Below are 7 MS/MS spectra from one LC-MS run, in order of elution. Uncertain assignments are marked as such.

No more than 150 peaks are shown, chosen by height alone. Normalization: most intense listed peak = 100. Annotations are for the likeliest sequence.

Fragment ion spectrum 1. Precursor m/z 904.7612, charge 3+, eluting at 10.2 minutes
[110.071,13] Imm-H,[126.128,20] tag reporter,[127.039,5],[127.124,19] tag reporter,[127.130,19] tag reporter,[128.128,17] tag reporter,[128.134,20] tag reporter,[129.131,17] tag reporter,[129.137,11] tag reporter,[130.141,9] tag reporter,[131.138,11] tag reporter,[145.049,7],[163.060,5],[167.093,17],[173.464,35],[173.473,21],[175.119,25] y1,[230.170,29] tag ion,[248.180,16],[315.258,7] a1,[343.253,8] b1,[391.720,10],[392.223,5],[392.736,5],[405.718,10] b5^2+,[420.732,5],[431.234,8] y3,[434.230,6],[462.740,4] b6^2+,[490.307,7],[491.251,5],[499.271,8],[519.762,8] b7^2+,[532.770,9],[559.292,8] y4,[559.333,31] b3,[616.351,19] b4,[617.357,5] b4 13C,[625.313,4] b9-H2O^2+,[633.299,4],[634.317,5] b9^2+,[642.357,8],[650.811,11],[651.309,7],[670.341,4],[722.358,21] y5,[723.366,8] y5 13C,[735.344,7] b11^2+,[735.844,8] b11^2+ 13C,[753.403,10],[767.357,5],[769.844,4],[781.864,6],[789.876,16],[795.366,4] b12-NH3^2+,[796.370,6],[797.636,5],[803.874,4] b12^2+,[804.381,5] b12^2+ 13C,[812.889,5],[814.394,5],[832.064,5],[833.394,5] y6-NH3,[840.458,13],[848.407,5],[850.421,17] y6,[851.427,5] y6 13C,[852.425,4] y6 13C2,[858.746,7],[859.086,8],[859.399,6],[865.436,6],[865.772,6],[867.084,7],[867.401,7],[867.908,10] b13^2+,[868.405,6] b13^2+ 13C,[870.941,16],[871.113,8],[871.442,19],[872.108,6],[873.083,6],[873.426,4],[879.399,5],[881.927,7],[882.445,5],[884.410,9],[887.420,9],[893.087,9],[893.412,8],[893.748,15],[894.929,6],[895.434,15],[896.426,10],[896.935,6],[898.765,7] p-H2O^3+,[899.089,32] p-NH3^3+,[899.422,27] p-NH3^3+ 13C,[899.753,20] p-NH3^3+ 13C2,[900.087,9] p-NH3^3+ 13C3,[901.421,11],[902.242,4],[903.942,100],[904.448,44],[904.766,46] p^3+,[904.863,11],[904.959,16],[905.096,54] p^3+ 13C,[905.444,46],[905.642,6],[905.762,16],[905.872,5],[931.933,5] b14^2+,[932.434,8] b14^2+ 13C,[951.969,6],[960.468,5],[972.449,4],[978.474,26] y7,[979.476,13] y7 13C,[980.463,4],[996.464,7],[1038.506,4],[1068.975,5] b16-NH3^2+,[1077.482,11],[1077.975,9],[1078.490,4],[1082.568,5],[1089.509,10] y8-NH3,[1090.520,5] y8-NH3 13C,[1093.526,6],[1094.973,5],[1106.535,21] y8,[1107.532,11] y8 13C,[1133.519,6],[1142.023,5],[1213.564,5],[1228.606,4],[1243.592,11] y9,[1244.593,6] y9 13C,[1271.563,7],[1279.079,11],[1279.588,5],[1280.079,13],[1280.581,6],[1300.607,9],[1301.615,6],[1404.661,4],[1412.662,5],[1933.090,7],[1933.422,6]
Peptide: (+229.16)-ITDGH(+57.02)NNTQSDHQQQYQQQR
ID confidence: about even, 45%
Runners-up: (+229.16)-ITDGHNNTQSDH(+57.02)QQQYQQQR [less likely, 25%]
Too few site-determining ions to place the modification firmly.
Precursor neutral mass: 2711.262 Da

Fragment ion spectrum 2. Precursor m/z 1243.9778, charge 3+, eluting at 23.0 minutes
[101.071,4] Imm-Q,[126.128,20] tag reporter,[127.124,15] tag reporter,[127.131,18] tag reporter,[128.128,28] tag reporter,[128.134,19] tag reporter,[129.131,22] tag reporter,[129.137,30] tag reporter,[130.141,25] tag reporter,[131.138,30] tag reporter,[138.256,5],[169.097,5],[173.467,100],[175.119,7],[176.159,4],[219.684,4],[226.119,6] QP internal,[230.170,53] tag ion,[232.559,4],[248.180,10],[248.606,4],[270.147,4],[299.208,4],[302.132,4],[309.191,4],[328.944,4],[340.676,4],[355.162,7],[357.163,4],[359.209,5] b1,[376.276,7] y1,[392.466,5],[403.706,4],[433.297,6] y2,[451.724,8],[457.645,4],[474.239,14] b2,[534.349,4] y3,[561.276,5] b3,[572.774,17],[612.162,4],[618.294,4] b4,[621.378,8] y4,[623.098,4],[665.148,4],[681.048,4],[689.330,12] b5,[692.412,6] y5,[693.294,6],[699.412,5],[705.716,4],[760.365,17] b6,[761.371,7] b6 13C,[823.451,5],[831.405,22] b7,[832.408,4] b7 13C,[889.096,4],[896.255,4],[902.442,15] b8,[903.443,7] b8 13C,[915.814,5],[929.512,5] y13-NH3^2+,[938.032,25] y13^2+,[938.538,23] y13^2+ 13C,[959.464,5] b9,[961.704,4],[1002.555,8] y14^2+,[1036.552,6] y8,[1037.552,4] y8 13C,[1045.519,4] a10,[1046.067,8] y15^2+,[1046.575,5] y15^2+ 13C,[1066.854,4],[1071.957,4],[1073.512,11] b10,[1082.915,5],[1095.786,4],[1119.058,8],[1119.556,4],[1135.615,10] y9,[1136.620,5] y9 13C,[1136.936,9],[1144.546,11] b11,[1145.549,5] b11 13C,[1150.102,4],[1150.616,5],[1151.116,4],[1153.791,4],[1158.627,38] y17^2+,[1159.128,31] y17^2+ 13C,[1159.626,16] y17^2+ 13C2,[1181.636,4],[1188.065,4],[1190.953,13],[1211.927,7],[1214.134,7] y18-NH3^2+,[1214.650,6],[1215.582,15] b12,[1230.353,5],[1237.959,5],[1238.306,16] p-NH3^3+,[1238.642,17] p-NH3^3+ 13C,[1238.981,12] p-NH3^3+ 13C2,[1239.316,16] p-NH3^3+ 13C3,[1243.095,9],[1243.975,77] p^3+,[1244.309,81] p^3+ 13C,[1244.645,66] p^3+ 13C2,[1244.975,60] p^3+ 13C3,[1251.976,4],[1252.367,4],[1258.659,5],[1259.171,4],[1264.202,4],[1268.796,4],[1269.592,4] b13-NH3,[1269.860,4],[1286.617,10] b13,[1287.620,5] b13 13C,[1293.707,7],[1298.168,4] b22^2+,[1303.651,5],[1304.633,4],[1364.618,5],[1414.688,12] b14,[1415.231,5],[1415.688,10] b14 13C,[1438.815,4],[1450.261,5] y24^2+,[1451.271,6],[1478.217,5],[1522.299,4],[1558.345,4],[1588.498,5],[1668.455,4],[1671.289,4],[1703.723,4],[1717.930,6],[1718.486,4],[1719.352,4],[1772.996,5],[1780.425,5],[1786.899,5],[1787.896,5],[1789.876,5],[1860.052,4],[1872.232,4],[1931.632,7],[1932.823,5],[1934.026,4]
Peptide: (+229.16)-EDSGAAAAGNAAAQPQSEPLK(+229.16)D(+57.02)VTNEASTGK(+229.16)
ID confidence: more likely than not, 70%
Precursor neutral mass: 3728.912 Da

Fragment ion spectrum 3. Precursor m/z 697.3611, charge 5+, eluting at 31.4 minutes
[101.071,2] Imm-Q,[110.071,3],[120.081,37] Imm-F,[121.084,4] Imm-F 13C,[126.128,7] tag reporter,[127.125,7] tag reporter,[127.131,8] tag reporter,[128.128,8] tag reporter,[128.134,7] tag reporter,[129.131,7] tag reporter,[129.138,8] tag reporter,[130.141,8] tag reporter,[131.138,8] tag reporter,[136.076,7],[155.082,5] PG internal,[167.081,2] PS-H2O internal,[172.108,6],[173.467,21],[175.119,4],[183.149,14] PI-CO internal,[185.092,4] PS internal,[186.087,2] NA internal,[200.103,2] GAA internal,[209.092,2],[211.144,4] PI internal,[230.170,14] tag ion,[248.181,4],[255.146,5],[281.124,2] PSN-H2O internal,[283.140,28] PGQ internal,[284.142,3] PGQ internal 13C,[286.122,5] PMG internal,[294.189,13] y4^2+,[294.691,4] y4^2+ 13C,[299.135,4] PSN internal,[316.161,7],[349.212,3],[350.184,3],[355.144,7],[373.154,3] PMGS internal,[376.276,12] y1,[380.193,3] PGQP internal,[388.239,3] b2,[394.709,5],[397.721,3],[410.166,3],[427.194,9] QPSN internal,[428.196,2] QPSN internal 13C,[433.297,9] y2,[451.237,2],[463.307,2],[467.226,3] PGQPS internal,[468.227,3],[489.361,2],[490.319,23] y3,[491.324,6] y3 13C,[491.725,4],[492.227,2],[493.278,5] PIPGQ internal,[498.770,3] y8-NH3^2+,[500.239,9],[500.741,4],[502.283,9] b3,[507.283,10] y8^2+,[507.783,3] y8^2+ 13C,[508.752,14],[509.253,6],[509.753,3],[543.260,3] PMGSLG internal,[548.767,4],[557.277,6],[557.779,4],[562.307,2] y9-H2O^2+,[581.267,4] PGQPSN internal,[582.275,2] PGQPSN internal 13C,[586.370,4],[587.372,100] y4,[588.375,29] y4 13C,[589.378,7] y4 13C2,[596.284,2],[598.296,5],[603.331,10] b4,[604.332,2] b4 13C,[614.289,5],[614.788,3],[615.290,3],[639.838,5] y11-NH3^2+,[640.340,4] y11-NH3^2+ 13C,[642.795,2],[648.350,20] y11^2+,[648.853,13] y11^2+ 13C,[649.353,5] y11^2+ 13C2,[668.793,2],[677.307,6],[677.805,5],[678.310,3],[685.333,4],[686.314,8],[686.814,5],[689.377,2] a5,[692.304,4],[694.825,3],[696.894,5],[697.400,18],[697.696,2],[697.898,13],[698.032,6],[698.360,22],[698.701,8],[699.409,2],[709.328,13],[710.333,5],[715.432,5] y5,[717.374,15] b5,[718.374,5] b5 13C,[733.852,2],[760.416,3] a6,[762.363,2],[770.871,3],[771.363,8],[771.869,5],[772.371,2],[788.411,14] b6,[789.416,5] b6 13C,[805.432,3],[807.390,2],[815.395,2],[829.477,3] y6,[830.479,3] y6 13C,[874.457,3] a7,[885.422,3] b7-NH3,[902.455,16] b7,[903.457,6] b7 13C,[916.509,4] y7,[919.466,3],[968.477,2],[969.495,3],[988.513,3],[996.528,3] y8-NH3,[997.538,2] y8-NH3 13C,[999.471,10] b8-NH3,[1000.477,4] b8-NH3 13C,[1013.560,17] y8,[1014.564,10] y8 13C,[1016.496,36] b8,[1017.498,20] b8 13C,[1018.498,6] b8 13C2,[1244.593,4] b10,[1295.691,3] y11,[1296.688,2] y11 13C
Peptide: (+229.16)-ASNTNANNPMGSLGAAAGFPIPGQPSNQPGGK(+229.16) via the M+2 peak
ID confidence: almost certain, 99%
Formula: C143[13C]8H240N42[15N]2O48S | Organism: Chaetomium thermophilum | Precursor neutral mass: 3481.769 Da (M+2 peak) | Stretches of unproven order: A1-S2, P9-M10, G11-I21, P22-Q24

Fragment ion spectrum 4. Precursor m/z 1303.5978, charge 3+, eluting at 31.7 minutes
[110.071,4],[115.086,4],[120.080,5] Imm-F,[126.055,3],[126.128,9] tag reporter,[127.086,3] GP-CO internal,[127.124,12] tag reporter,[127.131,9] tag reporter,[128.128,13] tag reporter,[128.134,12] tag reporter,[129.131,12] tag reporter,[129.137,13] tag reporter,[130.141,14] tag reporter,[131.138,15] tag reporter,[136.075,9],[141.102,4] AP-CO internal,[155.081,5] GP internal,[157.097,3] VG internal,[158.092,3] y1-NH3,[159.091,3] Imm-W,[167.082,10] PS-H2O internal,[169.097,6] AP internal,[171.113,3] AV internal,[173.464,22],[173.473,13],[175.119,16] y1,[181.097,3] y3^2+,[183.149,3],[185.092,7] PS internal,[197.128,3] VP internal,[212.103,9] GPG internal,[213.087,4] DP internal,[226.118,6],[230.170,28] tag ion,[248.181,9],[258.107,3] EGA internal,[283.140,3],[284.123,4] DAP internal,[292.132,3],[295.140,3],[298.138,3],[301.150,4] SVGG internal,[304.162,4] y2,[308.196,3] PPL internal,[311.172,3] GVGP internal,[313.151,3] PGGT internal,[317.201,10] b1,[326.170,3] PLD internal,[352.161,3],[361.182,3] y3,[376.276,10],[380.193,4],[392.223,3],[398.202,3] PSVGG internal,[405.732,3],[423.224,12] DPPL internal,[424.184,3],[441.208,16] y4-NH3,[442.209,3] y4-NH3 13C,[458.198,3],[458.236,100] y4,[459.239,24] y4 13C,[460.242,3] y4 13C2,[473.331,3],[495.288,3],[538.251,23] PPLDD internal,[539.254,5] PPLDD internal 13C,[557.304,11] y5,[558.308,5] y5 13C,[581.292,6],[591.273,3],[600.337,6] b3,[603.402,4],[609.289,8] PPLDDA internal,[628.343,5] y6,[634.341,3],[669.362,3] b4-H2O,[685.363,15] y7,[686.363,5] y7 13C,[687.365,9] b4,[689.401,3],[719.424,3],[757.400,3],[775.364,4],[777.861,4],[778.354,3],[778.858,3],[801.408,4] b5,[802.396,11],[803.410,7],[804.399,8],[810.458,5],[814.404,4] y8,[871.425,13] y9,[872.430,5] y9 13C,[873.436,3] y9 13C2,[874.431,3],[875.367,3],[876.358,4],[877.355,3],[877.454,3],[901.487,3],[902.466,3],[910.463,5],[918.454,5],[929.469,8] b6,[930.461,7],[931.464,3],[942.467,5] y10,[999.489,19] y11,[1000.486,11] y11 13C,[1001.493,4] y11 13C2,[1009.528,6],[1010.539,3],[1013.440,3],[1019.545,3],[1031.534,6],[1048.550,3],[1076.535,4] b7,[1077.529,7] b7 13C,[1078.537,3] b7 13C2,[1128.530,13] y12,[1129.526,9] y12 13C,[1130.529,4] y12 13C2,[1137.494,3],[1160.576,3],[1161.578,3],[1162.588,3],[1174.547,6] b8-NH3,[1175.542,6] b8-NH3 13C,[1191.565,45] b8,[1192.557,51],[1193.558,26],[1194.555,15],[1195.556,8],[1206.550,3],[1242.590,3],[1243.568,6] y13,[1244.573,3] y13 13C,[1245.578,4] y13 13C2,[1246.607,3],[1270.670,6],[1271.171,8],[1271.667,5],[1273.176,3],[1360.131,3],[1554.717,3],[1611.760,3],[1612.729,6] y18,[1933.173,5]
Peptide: (+229.16)-SPWSNQFDPPLDDAPSVGGVGPGGTN(+0.98)EGAGEGAVPGER via the M+1 peak
ID confidence: about even, 40%
Runners-up: (+229.16)-SPWSN(+0.98)QFDPPLDDAPSVGGVGPGGTN(+0.98)EGAGEGAVPGER [less likely, 25%]; (+229.16)-SPWSNQ(+0.98)FDPPLDDAPSVGGVGPGGTNEGAGEGAVPGER via the M+1 peak [less likely, 10%]; (+229.16)-SPWSNQ(+0.98)FDPPLDDAPSVGGVGPGGTN(+0.98)EGAGEGAVPGER [less likely, 5%]
Precursor neutral mass: 3907.772 Da (M+1 peak)

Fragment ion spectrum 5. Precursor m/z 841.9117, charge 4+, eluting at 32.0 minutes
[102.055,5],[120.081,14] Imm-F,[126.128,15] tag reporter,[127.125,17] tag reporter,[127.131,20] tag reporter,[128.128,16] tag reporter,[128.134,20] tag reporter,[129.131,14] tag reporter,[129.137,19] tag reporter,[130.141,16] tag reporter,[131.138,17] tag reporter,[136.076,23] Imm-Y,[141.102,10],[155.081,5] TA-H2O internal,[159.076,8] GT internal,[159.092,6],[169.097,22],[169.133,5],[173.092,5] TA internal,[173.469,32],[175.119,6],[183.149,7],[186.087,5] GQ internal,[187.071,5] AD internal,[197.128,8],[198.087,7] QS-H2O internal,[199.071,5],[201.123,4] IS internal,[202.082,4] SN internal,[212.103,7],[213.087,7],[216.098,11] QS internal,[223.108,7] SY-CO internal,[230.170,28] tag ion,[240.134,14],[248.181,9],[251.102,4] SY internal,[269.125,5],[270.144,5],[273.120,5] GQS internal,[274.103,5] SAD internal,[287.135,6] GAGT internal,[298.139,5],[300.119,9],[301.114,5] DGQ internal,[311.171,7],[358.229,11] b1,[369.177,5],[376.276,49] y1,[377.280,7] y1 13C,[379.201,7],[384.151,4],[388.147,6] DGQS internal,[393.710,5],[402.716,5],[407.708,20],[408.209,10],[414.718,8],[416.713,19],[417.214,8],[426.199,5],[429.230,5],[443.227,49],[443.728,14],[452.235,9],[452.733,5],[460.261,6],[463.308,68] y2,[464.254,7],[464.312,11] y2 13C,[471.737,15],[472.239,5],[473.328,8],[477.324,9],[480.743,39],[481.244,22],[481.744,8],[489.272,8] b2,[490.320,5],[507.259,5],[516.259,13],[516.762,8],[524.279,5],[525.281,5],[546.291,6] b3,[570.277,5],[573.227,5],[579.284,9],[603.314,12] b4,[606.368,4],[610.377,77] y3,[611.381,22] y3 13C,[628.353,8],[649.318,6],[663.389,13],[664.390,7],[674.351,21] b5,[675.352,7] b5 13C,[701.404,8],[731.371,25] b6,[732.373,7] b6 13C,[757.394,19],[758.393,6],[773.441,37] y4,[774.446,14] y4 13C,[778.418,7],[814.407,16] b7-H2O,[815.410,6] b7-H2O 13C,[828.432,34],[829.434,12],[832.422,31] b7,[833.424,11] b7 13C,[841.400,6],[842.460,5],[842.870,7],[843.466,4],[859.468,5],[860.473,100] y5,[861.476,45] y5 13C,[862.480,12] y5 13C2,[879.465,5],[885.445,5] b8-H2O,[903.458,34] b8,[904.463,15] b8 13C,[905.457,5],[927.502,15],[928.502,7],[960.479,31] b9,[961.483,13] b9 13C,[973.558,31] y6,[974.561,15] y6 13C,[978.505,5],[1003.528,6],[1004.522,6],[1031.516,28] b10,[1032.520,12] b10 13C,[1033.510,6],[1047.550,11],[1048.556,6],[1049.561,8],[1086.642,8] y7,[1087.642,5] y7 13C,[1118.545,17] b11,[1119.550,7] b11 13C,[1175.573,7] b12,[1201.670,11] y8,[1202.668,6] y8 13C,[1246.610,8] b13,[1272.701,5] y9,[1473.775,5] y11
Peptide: (+229.16)-QMGGAGTAGASGASADADGQSNADLISYFSK(+229.16) via the M+1 peak
ID confidence: highly likely, 95%
Formula: C135[13C]8H225N37[15N]2O52S | Organism: Chaetomium thermophilum | Precursor neutral mass: 3363.618 Da (M+1 peak) | Stretches of unproven order: S14-Q20, S21-N22

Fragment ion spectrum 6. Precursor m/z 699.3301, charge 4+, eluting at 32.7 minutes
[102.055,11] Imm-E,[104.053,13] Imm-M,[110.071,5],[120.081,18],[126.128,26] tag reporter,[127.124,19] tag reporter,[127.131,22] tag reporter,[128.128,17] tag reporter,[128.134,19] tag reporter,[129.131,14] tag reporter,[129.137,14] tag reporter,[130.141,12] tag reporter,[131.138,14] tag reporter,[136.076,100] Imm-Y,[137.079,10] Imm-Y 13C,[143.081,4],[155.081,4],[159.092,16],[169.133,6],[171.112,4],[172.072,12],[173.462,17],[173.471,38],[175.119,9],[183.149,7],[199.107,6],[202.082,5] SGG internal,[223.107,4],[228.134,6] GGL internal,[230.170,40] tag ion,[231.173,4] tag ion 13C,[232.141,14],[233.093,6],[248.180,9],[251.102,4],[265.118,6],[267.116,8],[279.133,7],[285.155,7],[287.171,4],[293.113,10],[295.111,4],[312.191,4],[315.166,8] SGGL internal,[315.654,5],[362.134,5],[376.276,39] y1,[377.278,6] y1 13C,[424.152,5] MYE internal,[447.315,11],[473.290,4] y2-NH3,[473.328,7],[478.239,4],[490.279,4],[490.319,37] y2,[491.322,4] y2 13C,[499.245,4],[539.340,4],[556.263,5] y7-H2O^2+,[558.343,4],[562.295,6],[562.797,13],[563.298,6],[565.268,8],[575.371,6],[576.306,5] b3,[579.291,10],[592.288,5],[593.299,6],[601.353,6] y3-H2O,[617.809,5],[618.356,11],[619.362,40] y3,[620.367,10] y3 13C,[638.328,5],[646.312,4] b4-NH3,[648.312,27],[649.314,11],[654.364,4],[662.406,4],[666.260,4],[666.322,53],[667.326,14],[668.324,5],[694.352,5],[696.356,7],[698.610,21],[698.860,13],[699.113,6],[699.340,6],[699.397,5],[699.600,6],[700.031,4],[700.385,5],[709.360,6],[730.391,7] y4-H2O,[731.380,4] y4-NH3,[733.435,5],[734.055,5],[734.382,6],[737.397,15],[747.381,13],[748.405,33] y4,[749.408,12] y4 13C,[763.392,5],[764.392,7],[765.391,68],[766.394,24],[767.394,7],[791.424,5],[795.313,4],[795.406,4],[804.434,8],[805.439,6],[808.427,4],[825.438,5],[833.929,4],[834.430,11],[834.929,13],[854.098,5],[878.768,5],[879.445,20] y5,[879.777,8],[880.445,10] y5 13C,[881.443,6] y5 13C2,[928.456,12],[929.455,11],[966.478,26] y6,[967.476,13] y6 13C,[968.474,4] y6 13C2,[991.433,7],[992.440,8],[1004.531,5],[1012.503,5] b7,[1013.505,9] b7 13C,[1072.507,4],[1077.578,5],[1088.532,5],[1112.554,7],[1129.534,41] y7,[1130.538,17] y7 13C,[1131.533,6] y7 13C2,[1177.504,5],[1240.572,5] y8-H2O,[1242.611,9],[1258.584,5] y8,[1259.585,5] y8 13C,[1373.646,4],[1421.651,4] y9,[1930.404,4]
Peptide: (+229.16)-NMTSVYSGGLMYEYSMEENK(+229.16) via the M+3 peak
ID confidence: about even, 55%
Runners-up: (+229.16)-N(+0.98)MTSVYSGGLMYEYSMEENK(+229.16) via the M+2 peak [about even, 45%]
Deamidation and a 13C precursor both add about 1 Da.
Organism: Chaetomium thermophilum | Precursor neutral mass: 2793.291 Da (M+3 peak)

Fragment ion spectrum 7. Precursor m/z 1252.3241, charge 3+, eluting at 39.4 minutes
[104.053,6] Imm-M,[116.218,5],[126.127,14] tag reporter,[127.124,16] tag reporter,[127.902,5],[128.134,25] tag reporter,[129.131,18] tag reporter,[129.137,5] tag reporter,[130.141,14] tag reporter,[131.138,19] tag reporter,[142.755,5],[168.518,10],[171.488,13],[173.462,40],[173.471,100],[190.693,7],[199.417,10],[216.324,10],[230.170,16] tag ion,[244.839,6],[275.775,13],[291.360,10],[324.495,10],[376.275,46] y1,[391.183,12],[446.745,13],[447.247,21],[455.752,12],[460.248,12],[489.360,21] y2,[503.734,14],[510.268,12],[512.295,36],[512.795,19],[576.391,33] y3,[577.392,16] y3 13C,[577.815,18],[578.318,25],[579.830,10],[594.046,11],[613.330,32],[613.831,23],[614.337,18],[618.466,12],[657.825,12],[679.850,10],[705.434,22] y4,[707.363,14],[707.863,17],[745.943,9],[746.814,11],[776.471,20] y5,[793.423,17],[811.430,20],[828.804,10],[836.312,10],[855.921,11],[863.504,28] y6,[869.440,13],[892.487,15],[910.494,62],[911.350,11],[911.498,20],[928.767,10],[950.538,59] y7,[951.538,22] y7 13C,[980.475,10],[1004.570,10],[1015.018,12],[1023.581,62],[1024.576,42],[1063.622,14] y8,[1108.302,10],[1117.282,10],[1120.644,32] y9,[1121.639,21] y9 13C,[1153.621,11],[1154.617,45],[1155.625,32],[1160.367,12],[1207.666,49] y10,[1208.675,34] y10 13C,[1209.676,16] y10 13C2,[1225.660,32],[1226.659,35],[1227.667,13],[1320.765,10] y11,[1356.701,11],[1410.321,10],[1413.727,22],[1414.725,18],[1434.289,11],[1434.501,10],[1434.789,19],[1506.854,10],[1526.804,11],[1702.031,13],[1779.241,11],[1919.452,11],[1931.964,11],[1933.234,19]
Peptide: (+229.16)-YNLTSVLMAMGITDVFSSSANLSGISSAESLK(+229.16) via the M+3 peak
ID confidence: about even, 60%
Runners-up: (+229.16)-YN(+0.98)LTSVLMAMGITDVFSSSANLSGISSAESLK(+229.16) via the M+2 peak [less likely, 20%]; (+229.16)-YNLTSVLMAMGITDVFSSSAN(+0.98)LSGISSAESLK(+229.16) via the M+2 peak [less likely, 10%]
Deamidation and a 13C precursor both add about 1 Da.
Organism: Gallus gallus | Precursor neutral mass: 3753.950 Da (M+3 peak)

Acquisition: The sample was taken from Thermochaetoides thermophila. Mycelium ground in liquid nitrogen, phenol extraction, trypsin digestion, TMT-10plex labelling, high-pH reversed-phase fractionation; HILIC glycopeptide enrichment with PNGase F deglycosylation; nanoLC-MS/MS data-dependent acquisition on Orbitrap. Proteins were digested with trypsin. Note that the data were acquired on Q Exactive Plus with HCD fragmentation.